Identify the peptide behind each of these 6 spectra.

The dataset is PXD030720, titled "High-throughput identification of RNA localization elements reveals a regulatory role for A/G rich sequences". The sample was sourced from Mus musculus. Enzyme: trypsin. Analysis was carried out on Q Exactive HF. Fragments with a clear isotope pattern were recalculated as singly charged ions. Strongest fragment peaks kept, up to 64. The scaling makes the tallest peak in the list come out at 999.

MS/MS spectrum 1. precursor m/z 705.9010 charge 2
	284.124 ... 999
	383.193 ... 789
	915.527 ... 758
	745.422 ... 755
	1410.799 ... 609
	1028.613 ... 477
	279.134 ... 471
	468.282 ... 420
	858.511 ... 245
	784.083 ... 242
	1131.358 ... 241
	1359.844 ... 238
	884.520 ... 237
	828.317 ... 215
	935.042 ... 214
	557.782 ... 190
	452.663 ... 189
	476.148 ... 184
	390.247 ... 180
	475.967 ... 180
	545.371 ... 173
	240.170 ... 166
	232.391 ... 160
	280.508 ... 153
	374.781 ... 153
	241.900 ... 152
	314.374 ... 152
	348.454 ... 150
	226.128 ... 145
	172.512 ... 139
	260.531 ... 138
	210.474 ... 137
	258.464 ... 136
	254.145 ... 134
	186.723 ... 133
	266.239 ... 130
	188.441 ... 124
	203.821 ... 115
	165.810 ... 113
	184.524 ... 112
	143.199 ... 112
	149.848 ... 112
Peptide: PGEVLGLVGTNGIGK
Match probability: 90%
Precursor error: -0.3 ppm | Intensity explained: 43%
Fragment assignments:
	284.124 ... 999 "b3"
	383.193 ... 789 "b4"
	915.527 ... 758 "y10"
	745.422 ... 755 "y8"
	1410.799 ... 609 "p"
	1028.613 ... 477 "y11"
	279.134 ... 471 "?"
	468.282 ... 420 "?"
	858.511 ... 245 "y9"
	784.083 ... 242 "?"
	1131.358 ... 241 "?"
	1359.844 ... 238 "?"
	884.520 ... 237 "?"
	828.317 ... 215 "?"
	935.042 ... 214 "?"
	557.782 ... 190 "?"
	452.663 ... 189 "?"
	476.148 ... 184 "?"
	390.247 ... 180 "?"
	475.967 ... 180 "?"
	545.371 ... 173 "?"
	240.170 ... 166 "?"
	232.391 ... 160 "?"
	280.508 ... 153 "?"
	374.781 ... 153 "?"
	241.900 ... 152 "?"
	314.374 ... 152 "?"
	348.454 ... 150 "?"
	226.128 ... 145 "?"
	172.512 ... 139 "?"
	260.531 ... 138 "?"
	210.474 ... 137 "?"
	258.464 ... 136 "?"
	254.145 ... 134 "?"
	186.723 ... 133 "?"
	266.239 ... 130 "?"
	188.441 ... 124 "?"
	203.821 ... 115 "?"
	165.810 ... 113 "?"
	184.524 ... 112 "?"
	143.199 ... 112 "?"
	149.848 ... 112 "?"

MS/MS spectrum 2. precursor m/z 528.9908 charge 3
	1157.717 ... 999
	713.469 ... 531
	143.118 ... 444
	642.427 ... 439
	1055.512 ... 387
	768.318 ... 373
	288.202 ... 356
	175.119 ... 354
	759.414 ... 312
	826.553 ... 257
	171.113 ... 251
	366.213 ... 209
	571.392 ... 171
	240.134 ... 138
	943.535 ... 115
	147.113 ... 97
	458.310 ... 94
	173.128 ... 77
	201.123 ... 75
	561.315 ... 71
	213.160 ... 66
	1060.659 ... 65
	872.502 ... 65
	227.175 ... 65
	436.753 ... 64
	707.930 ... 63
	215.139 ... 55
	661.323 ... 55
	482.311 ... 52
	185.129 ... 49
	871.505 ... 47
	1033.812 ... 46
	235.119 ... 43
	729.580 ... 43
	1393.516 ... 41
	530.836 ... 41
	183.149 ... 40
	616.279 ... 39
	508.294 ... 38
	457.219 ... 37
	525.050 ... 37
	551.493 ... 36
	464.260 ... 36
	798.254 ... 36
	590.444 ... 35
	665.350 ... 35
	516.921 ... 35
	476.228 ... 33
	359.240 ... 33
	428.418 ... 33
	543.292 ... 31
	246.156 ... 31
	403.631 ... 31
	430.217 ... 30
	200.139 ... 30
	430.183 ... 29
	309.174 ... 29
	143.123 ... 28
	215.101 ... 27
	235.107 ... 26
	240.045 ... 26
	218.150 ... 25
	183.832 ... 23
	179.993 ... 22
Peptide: GLEKPPHLAALVLAR
Match probability: 99%
Precursor error: -0.4 ppm | Intensity explained: 61% | Organism: Mus musculus
Fragment assignments:
	1157.717 ... 999 "y11"
	713.469 ... 531 "y7"
	143.118 ... 444 "a2"
	642.427 ... 439 "y6"
	1055.512 ... 387 "?"
	768.318 ... 373 "?"
	288.202 ... 356 "?"
	175.119 ... 354 "y1"
	759.414 ... 312 "b7"
	826.553 ... 257 "y8"
	171.113 ... 251 "b2"
	366.213 ... 209 "?"
	571.392 ... 171 "y5"
	240.134 ... 138 "?"
	943.535 ... 115 "b9"
	147.113 ... 97 "?"
	458.310 ... 94 "y4"
	173.128 ... 77 "?"
	201.123 ... 75 "?"
	561.315 ... 71 "?"
	213.160 ... 66 "internal LV"
	1060.659 ... 65 "y10"
	872.502 ... 65 "b8"
	227.175 ... 65 "?"
	436.753 ... 64 "b8++"
	707.930 ... 63 "y13++"
	215.139 ... 55 "?"
	661.323 ... 55 "?"
	482.311 ... 52 "y9++"
	185.129 ... 49 "internal LA"
	871.505 ... 47 "?"
	1033.812 ... 46 "?"
	235.119 ... 43 "internal PH"
	729.580 ... 43 "?"
	1393.516 ... 41 "?"
	530.836 ... 41 "y10++"
	183.149 ... 40 "?"
	616.279 ... 39 "?"
	508.294 ... 38 "?"
	457.219 ... 37 "?"
	525.050 ... 37 "?"
	551.493 ... 36 "?"
	464.260 ... 36 "?"
	798.254 ... 36 "?"
	590.444 ... 35 "?"
	665.350 ... 35 "?"
	516.921 ... 35 "?"
	476.228 ... 33 "?"
	359.240 ... 33 "y3"
	428.418 ... 33 "?"
	543.292 ... 31 "?"
	246.156 ... 31 "y2"
	403.631 ... 31 "?"
	430.217 ... 30 "?"
	200.139 ... 30 "?"
	430.183 ... 29 "?"
	309.174 ... 29 "?"
	143.123 ... 28 "?"
	215.101 ... 27 "?"
	235.107 ... 26 "?"
	240.045 ... 26 "?"
	218.150 ... 25 "?"
	183.832 ... 23 "?"
	179.993 ... 22 "?"

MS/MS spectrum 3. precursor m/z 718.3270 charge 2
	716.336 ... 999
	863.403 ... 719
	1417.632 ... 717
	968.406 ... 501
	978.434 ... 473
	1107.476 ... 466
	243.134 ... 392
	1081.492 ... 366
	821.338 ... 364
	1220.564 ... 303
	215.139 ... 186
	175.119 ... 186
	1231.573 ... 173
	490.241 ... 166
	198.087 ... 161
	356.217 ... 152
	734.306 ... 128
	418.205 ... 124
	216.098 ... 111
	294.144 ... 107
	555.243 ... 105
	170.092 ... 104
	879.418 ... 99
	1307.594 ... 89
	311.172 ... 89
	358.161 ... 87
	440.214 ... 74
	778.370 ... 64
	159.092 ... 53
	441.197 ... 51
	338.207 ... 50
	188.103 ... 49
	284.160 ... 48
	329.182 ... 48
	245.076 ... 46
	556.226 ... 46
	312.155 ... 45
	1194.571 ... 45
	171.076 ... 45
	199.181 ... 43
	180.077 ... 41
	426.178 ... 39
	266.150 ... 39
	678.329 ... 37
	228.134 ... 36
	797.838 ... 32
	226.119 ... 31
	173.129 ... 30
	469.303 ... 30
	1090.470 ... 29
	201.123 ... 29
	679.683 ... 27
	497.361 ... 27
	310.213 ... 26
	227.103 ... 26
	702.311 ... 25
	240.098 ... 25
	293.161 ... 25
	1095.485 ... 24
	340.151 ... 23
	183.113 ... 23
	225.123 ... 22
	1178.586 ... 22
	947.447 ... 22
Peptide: QSLEDFPEWER
Match probability: 99%
Precursor error: -1.5 ppm | Intensity explained: 58% | Organism: Mus musculus
Fragment assignments:
	716.336 ... 999 "y5"
	863.403 ... 719 "y6"
	1417.632 ... 717 "?"
	968.406 ... 501 "?"
	978.434 ... 473 "y7"
	1107.476 ... 466 "y8"
	243.134 ... 392 "internal LE"
	1081.492 ... 366 "?"
	821.338 ... 364 "?"
	1220.564 ... 303 "y9"
	215.139 ... 186 "internal LE-CO"
	175.119 ... 186 "y1"
	1231.573 ... 173 "?"
	490.241 ... 166 "y3"
	198.087 ... 161 "b2-H2O"
	356.217 ... 152 "?"
	734.306 ... 128 "?"
	418.205 ... 124 "?"
	216.098 ... 111 "b2"
	294.144 ... 107 "?"
	555.243 ... 105 "b5-H2O"
	170.092 ... 104 "?"
	879.418 ... 99 "?"
	1307.594 ... 89 "y10"
	311.172 ... 89 "b3-H2O"
	358.161 ... 87 "internal LED"
	440.214 ... 74 "b4-H2O"
	778.370 ... 64 "?"
	159.092 ... 53 "imm. W"
	441.197 ... 51 "b4-NH3"
	338.207 ... 50 "?"
	188.103 ... 49 "a2"
	284.160 ... 48 "?"
	329.182 ... 48 "b3"
	245.076 ... 46 "internal ED"
	556.226 ... 46 "b5-NH3"
	312.155 ... 45 "b3-NH3"
	1194.571 ... 45 "?"
	171.076 ... 45 "?"
	199.181 ... 43 "?"
	180.077 ... 41 "?"
	426.178 ... 39 "?"
	266.150 ... 39 "?"
	678.329 ... 37 "?"
	228.134 ... 36 "?"
	797.838 ... 32 "?"
	226.119 ... 31 "?"
	173.129 ... 30 "internal SL-CO"
	469.303 ... 30 "?"
	1090.470 ... 29 "?"
	201.123 ... 29 "internal SL"
	679.683 ... 27 "?"
	497.361 ... 27 "?"
	310.213 ... 26 "?"
	227.103 ... 26 "internal PE"
	702.311 ... 25 "b6-H2O"
	240.098 ... 25 "?"
	293.161 ... 25 "?"
	1095.485 ... 24 "?"
	340.151 ... 23 "internal LED-H2O"
	183.113 ... 23 "internal SL-H2O"
	225.123 ... 22 "internal LE-H2O"
	1178.586 ... 22 "?"
	947.447 ... 22 "?"

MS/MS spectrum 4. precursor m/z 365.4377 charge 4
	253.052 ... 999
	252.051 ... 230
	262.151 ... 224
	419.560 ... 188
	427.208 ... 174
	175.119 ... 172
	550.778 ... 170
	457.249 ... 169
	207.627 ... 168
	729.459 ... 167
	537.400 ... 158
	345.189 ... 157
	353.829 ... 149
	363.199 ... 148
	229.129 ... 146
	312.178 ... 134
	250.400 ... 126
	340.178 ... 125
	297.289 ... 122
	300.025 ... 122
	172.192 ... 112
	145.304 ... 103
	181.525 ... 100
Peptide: GKRDPPAADSTTSR
Match probability: 90%
Precursor error: -0.4 ppm | Intensity explained: 23%
Fragment assignments:
	253.052 ... 999 "?"
	252.051 ... 230 "?"
	262.151 ... 224 "y2"
	419.560 ... 188 "?"
	427.208 ... 174 "?"
	175.119 ... 172 "y1"
	550.778 ... 170 "?"
	457.249 ... 169 "b4"
	207.627 ... 168 "?"
	729.459 ... 167 "?"
	537.400 ... 158 "?"
	345.189 ... 157 "y3-H2O"
	353.829 ... 149 "?"
	363.199 ... 148 "y3"
	229.129 ... 146 "b4++"
	312.178 ... 134 "?"
	250.400 ... 126 "?"
	340.178 ... 125 "?"
	297.289 ... 122 "?"
	300.025 ... 122 "?"
	172.192 ... 112 "?"
	145.304 ... 103 "?"
	181.525 ... 100 "?"

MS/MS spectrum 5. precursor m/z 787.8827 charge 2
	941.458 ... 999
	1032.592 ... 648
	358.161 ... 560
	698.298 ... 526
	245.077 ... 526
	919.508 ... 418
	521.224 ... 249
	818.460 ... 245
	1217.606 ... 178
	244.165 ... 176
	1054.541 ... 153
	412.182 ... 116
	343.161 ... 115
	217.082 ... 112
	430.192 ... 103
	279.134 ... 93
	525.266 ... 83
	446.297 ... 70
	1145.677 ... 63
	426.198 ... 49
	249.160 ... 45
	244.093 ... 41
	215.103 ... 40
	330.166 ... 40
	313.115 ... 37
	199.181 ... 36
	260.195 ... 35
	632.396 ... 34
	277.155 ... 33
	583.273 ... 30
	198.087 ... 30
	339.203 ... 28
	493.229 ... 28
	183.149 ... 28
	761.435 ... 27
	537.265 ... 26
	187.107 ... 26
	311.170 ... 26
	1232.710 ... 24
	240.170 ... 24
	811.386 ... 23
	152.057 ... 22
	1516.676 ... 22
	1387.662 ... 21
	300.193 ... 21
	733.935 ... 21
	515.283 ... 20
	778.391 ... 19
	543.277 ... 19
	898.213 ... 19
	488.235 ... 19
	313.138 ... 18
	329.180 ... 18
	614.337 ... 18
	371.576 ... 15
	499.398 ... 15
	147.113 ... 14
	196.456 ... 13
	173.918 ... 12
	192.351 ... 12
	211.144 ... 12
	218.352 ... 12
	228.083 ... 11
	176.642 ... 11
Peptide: DEIYIPLQDEDPK
Match probability: 99%
Precursor error: -0.2 ppm | Intensity explained: 58% | Organism: Mus musculus
Fragment assignments:
	941.458 ... 999 "y8"
	1032.592 ... 648 "?"
	358.161 ... 560 "b3"
	698.298 ... 526 "internal PLQDED"
	245.077 ... 526 "b2"
	919.508 ... 418 "?"
	521.224 ... 249 "b4"
	818.460 ... 245 "?"
	1217.606 ... 178 "y10"
	244.165 ... 176 "y2"
	1054.541 ... 153 "y9"
	412.182 ... 116 "?"
	343.161 ... 115 "?"
	217.082 ... 112 "a2"
	430.192 ... 103 "?"
	279.134 ... 93 "?"
	525.266 ... 83 "?"
	446.297 ... 70 "?"
	1145.677 ... 63 "?"
	426.198 ... 49 "?"
	249.160 ... 45 "internal IY-CO"
	244.093 ... 41 "internal QD"
	215.103 ... 40 "?"
	330.166 ... 40 "a3"
	313.115 ... 37 "?"
	199.181 ... 36 "?"
	260.195 ... 35 "?"
	632.396 ... 34 "?"
	277.155 ... 33 "internal IY"
	583.273 ... 30 "internal PLQDE"
	198.087 ... 30 "?"
	339.203 ... 28 "internal PLQ"
	493.229 ... 28 "a4"
	183.149 ... 28 "internal IP-CO"
	761.435 ... 27 "?"
	537.265 ... 26 "?"
	187.107 ... 26 "?"
	311.170 ... 26 "?"
	1232.710 ... 24 "?"
	240.170 ... 24 "?"
	811.386 ... 23 "?"
	152.057 ... 22 "?"
	1516.676 ... 22 "?"
	1387.662 ... 21 "?"
	300.193 ... 21 "?"
	733.935 ... 21 "?"
	515.283 ... 20 "?"
	778.391 ... 19 "?"
	543.277 ... 19 "?"
	898.213 ... 19 "?"
	488.235 ... 19 "y4"
	313.138 ... 18 "?"
	329.180 ... 18 "?"
	614.337 ... 18 "?"
	371.576 ... 15 "?"
	499.398 ... 15 "?"
	147.113 ... 14 "y1"
	196.456 ... 13 "?"
	173.918 ... 12 "?"
	192.351 ... 12 "?"
	211.144 ... 12 "internal IP"
	218.352 ... 12 "?"
	228.083 ... 11 "?"
	176.642 ... 11 "?"

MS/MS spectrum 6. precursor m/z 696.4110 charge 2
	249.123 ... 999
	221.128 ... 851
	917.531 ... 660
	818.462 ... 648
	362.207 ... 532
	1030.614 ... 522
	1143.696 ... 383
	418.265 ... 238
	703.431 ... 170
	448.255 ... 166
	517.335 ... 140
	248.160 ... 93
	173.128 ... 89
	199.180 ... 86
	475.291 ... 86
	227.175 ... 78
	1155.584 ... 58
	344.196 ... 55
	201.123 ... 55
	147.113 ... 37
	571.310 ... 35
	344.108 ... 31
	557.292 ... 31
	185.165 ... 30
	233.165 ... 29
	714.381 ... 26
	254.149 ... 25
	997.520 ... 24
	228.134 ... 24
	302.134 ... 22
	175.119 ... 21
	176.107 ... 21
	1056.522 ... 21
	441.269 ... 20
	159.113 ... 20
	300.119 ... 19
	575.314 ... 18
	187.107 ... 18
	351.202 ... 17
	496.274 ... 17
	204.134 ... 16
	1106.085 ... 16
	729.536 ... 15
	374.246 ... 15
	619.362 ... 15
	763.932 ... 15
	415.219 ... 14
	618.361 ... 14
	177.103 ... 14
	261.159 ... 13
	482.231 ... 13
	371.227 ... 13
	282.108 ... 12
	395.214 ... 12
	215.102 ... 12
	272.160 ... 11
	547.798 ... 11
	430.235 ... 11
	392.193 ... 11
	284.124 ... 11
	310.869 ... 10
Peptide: TFLLVDSVVGITK
Match probability: 99%
Precursor error: +0.2 ppm | Intensity explained: 87% | Organism: Mus musculus
Fragment assignments:
	249.123 ... 999 "b2"
	221.128 ... 851 "a2"
	917.531 ... 660 "y9"
	818.462 ... 648 "y8"
	362.207 ... 532 "b3"
	1030.614 ... 522 "y10"
	1143.696 ... 383 "y11"
	418.265 ... 238 "y4"
	703.431 ... 170 "y7"
	448.255 ... 166 "?"
	517.335 ... 140 "y5"
	248.160 ... 93 "y2"
	173.128 ... 89 "?"
	199.180 ... 86 "internal LL-CO"
	475.291 ... 86 "b4"
	227.175 ... 78 "internal LL"
	1155.584 ... 58 "?"
	344.196 ... 55 "b3-H2O"
	201.123 ... 55 "?"
	147.113 ... 37 "y1"
	571.310 ... 35 "?"
	344.108 ... 31 "?"
	557.292 ... 31 "?"
	185.165 ... 30 "?"
	233.165 ... 29 "internal FL-CO"
	714.381 ... 26 "?"
	254.149 ... 25 "internal GIT-H2O"
	997.520 ... 24 "?"
	228.134 ... 24 "?"
	302.134 ... 22 "internal VDS"
	175.119 ... 21 "?"
	176.107 ... 21 "?"
	1056.522 ... 21 "?"
	441.269 ... 20 "internal LLVD"
	159.113 ... 20 "internal SV-CO"
	300.119 ... 19 "?"
	575.314 ... 18 "?"
	187.107 ... 18 "internal SV"
	351.202 ... 17 "?"
	496.274 ... 17 "?"
	204.134 ... 16 "?"
	1106.085 ... 16 "?"
	729.536 ... 15 "?"
	374.246 ... 15 "internal FLL"
	619.362 ... 15 "?"
	763.932 ... 15 "?"
	415.219 ... 14 "internal LVDS"
	618.361 ... 14 "?"
	177.103 ... 14 "?"
	261.159 ... 13 "internal FL"
	482.231 ... 13 "?"
	371.227 ... 13 "internal VGIT"
	282.108 ... 12 "?"
	395.214 ... 12 "?"
	215.102 ... 12 "internal VD"
	272.160 ... 11 "internal GIT"
	547.798 ... 11 "?"
	430.235 ... 11 "?"
	392.193 ... 11 "?"
	284.124 ... 11 "internal VDS-H2O"
	310.869 ... 10 "?"